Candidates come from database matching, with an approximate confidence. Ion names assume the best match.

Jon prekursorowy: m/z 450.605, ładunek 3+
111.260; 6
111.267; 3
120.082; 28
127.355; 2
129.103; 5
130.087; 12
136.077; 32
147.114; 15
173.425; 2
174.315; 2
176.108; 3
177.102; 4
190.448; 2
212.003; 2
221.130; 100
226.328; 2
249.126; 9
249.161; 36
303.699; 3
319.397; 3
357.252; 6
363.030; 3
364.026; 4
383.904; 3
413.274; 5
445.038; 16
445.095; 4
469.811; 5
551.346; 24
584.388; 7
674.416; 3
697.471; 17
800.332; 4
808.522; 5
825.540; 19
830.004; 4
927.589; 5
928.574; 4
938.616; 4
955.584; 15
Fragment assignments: 147.11: y1 | 357.25: y3 | 584.39: y5 | 697.47: y6 | 825.54: y7 | 413.27: y7++ | 938.62: y8 | 469.81: y8++ | 551.35: y9++ | 249.13: b2 | 129.10: y1-H2O | 130.09: y1-NH3 | 808.52: y7-NH3 | 221.13: a2 | 120.08: Imm-F | 136.08: Imm-Y
Sequences that fit:
1) TFYLQLRAPLK - 99%
Chemical formula: C65H104N16O15
Calculated mass: 1348.7867 Da
Share of listed intensity explained: 68%
Backbone bonds with an ion: 7 of 10
Protein match: Golgi-associated RAB2 interactor protein 5A (GARIN5A, Q6IPT2)
Position in protein: 208-218
Organism: Homo sapiens
Observed mass: 1348.793 Da

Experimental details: Source species: Homo sapiens. Enzyme used for proteolysis: trypsin. Which fragmentation method? HCD.